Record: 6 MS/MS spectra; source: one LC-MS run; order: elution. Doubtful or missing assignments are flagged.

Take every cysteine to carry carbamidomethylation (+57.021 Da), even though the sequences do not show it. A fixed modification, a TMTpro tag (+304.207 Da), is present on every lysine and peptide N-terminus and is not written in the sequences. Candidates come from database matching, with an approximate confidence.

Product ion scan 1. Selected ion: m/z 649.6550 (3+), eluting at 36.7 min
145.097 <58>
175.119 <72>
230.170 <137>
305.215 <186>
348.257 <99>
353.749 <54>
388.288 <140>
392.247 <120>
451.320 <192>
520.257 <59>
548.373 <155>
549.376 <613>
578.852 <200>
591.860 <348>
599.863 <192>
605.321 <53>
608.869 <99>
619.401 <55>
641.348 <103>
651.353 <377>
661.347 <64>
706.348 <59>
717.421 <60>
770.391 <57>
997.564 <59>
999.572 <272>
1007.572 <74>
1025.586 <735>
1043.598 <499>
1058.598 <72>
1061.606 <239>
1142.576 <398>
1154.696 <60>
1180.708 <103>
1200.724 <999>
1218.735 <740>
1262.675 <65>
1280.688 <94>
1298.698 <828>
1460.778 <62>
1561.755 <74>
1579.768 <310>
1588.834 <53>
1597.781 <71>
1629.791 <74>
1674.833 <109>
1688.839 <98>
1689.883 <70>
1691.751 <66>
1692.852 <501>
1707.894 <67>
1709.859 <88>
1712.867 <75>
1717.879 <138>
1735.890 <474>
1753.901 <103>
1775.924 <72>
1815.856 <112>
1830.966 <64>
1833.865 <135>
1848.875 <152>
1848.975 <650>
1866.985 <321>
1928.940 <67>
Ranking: no peptide assigned

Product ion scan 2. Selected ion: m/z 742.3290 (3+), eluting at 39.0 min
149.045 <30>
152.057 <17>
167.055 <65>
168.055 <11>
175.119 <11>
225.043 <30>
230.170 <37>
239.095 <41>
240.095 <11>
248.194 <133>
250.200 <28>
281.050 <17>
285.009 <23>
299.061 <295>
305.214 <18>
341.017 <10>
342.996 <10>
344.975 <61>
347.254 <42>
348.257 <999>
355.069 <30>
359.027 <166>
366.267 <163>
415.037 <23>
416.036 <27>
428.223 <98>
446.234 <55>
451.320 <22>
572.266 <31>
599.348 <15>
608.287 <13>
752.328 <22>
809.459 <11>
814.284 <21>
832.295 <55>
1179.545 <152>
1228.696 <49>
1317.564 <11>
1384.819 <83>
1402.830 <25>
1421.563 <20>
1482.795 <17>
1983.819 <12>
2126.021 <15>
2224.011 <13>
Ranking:
1. GMLS(ph)DTGTPVCVGSCGSR (confidence 25%)
2. GMLSDT(ph)GTPVCVGSCGSR (confidence 15%)
3. GMLSDTGT(ph)PVCVGSCGSR (confidence 5%)
4. other (confidence 55%)
The peaks do not settle the modification site.
Fragment annotation, assuming the first:
149.045 <30> <none>
152.057 <17> <none>
167.055 <65> <none>
168.055 <11> <none>
175.119 <11> <y1>
225.043 <30> <none>
230.170 <37> <none>
239.095 <41> <none>
240.095 <11> <none>
248.194 <133> <none>
250.200 <28> <none>
281.050 <17> <none>
285.009 <23> <none>
299.061 <295> <none>
305.214 <18> <whole tag>
341.017 <10> <none>
342.996 <10> <none>
344.975 <61> <none>
347.254 <42> <none>
348.257 <999> <none>
355.069 <30> <none>
359.027 <166> <none>
366.267 <163> <none>
415.037 <23> <none>
416.036 <27> <none>
428.223 <98> <none>
446.234 <55> <none>
451.320 <22> <none>
572.266 <31> <none>
599.348 <15> <none>
608.287 <13> <none>
752.328 <22> <none>
809.459 <11> <none>
814.284 <21> <none>
832.295 <55> <none>
1179.545 <152> <y11>
1228.696 <49> <none>
1317.564 <11> <none>
1384.819 <83> <none>
1402.830 <25> <none>
1421.563 <20> <none>
1482.795 <17> <none>
1983.819 <12> <none>
2126.021 <15> <none>
2224.011 <13> <none>

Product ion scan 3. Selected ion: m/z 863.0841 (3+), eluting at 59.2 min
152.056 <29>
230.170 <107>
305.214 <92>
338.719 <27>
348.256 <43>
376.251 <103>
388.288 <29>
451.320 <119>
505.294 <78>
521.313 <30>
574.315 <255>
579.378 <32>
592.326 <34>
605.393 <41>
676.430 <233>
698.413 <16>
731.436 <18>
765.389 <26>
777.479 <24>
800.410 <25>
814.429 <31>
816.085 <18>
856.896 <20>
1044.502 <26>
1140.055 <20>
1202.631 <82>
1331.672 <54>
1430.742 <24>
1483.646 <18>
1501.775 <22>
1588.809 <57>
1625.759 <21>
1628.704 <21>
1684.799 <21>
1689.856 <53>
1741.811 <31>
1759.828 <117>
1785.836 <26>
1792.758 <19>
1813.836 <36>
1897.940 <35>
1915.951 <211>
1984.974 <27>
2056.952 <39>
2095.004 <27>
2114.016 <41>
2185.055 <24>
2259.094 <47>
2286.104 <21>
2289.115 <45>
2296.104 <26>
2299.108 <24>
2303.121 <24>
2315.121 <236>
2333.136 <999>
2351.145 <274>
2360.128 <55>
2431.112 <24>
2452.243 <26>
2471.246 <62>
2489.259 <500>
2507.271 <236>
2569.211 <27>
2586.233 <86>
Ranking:
1. AAHMCSAGLAGVINRM(ox)RES(ph)R (confidence 35%)
2. AAHM(ox)CSAGLAGVINRMRES(ph)R (confidence 5%)
3. other (confidence 60%)
The peaks do not settle the modification site.
Fragment annotation, assuming the first:
152.056 <29> <none>
230.170 <107> <none>
305.214 <92> <whole tag>
338.719 <27> <none>
348.256 <43> <a1>
376.251 <103> <b1>
388.288 <29> <none>
451.320 <119> <none>
505.294 <78> <none>
521.313 <30> <none>
574.315 <255> <none>
579.378 <32> <none>
592.326 <34> <none>
605.393 <41> <none>
676.430 <233> <none>
698.413 <16> <none>
731.436 <18> <none>
765.389 <26> <none>
777.479 <24> <none>
800.410 <25> <none>
814.429 <31> <none>
816.085 <18> <none>
856.896 <20> <none>
1044.502 <26> <none>
1140.055 <20> <none>
1202.631 <82> <none>
1331.672 <54> <b11>
1430.742 <24> <b12>
1483.646 <18> <none>
1501.775 <22> <none>
1588.809 <57> <none>
1625.759 <21> <none>
1628.704 <21> <none>
1684.799 <21> <none>
1689.856 <53> <none>
1741.811 <31> <none>
1759.828 <117> <none>
1785.836 <26> <none>
1792.758 <19> <none>
1813.836 <36> <none>
1897.940 <35> <none>
1915.951 <211> <none>
1984.974 <27> <none>
2056.952 <39> <none>
2095.004 <27> <none>
2114.016 <41> <y19-H3PO4>
2185.055 <24> <none>
2259.094 <47> <none>
2286.104 <21> <none>
2289.115 <45> <none>
2296.104 <26> <none>
2299.108 <24> <none>
2303.121 <24> <none>
2315.121 <236> <b19-H3PO4>
2333.136 <999> <none>
2351.145 <274> <none>
2360.128 <55> <none>
2431.112 <24> <none>
2452.243 <26> <none>
2471.246 <62> <none>
2489.259 <500> <none>
2507.271 <236> <none>
2569.211 <27> <none>
2586.233 <86> <none>

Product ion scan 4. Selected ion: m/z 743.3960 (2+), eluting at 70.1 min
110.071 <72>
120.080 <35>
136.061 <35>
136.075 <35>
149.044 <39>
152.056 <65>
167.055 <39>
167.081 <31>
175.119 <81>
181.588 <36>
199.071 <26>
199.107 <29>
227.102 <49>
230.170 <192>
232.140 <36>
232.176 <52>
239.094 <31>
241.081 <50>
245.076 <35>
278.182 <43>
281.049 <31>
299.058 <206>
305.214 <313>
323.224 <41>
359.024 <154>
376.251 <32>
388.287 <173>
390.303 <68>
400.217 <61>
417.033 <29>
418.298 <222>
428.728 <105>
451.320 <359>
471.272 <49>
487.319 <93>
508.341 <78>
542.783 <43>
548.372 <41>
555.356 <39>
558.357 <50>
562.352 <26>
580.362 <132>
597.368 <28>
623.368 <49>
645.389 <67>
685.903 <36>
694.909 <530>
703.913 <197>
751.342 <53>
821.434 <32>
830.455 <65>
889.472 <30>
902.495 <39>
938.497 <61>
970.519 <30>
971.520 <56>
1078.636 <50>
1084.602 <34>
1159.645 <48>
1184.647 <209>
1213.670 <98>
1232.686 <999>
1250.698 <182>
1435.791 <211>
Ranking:
1. LS(ph)ASYEK (confidence 95%)
Chemical formula: C51[13C]14H107N10[15N]4O22P
Calculated mass: 1484.7773 Da
Protein match: F-box/WD repeat-containing protein 1A (Btrc, Q3ULA2)
Fragment annotation:
110.071 <72> <none>
120.080 <35> <none>
136.061 <35> <none>
136.075 <35> <imm Y>
149.044 <39> <none>
152.056 <65> <none>
167.055 <39> <none>
167.081 <31> <none>
175.119 <81> <none>
181.588 <36> <none>
199.071 <26> <none>
199.107 <29> <none>
227.102 <49> <none>
230.170 <192> <none>
232.140 <36> <none>
232.176 <52> <none>
239.094 <31> <none>
241.081 <50> <none>
245.076 <35> <none>
278.182 <43> <none>
281.049 <31> <none>
299.058 <206> <none>
305.214 <313> <whole tag>
323.224 <41> <none>
359.024 <154> <none>
376.251 <32> <none>
388.287 <173> <none>
390.303 <68> <a1>
400.217 <61> <none>
417.033 <29> <none>
418.298 <222> <b1>
428.728 <105> <none>
451.320 <359> <y1>
471.272 <49> <none>
487.319 <93> <b2-H3PO4>
508.341 <78> <none>
542.783 <43> <none>
548.372 <41> <none>
555.356 <39> <none>
558.357 <50> <b3-H3PO4>
562.352 <26> <y2-H2O>
580.362 <132> <y2>
597.368 <28> <none>
623.368 <49> <none>
645.389 <67> <b4-H3PO4>
685.903 <36> <none>
694.909 <530> <none>
703.913 <197> <none>
751.342 <53> <none>
821.434 <32> <none>
830.455 <65> <y4>
889.472 <30> <none>
902.495 <39> <none>
938.497 <61> <none>
970.519 <30> <y6-H3PO4>
971.520 <56> <none>
1078.636 <50> <none>
1084.602 <34> <none>
1159.645 <48> <none>
1184.647 <209> <none>
1213.670 <98> <none>
1232.686 <999> <none>
1250.698 <182> <none>
1435.791 <211> <none>

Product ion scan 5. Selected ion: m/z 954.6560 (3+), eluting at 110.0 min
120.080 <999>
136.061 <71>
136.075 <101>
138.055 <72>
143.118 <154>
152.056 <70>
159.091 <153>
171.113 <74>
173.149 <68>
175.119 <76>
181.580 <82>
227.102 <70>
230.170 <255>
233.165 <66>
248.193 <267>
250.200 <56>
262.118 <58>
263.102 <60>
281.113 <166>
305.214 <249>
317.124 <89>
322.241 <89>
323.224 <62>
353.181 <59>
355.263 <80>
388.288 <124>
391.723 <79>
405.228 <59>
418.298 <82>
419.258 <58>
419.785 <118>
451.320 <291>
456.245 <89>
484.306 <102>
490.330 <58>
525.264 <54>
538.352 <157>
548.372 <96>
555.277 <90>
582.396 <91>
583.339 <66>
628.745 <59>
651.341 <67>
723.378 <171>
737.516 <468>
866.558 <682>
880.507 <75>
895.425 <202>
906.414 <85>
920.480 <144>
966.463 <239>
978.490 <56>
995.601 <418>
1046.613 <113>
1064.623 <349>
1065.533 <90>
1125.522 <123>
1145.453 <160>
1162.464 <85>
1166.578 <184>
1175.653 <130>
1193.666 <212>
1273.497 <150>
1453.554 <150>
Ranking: unidentified

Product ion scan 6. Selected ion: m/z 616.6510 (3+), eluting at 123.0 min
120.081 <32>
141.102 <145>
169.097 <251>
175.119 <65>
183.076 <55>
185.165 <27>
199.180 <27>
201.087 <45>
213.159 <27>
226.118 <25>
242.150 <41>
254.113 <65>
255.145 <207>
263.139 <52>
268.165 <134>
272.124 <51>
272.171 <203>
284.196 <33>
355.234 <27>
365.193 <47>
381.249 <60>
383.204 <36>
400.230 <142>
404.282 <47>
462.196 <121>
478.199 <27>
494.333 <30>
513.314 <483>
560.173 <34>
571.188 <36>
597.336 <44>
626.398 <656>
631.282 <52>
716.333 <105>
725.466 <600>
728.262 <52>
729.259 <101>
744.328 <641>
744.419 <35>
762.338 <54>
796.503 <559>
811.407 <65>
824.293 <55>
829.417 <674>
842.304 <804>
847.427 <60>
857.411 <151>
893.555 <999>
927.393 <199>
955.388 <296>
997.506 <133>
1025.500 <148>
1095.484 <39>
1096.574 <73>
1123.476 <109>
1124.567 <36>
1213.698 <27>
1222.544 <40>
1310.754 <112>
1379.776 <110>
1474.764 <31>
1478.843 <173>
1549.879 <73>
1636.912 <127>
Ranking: unidentified

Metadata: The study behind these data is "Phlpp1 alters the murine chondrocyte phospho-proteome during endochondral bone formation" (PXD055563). The analysed material came from Mus musculus. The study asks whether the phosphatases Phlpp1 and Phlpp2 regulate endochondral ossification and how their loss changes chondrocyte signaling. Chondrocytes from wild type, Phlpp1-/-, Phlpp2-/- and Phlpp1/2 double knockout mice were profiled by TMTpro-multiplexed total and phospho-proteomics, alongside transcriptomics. Sample conditions: material: chondrocytes; extract: phosphopeptide enriched (Fe-NTA); fraction: 10. The sample was digested using trypsin. Instrument for these spectra: Orbitrap Fusion Lumos.